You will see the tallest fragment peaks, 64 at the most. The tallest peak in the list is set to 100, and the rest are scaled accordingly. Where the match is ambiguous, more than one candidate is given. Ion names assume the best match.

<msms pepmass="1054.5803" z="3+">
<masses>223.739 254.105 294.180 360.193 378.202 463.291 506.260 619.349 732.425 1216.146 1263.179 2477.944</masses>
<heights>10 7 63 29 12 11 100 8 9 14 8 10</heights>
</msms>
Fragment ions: {"y2": 294.180, "y4": 506.260, "b3": 378.202, "b5": 619.349, "b6": 732.425, "b3-H2O": 360.193, "b22-H2O++": 1263.179}
First choice: ITYLQIIKEDLAVFRITPENGQIPDFK
Conf.: 60%

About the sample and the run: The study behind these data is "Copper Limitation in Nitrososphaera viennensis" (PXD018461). Species of origin: Nitrososphaera viennensis EN76. The sample: strain: EN76; material: cells; treatment: copper limitation (TETA chelator); time: 13 days; extract: TRIzol protein extract. The protein sample was treated with trypsin for digestion. Source instrument: Q Exactive Plus. Fragments with a clear isotope pattern were recalculated as singly charged ions.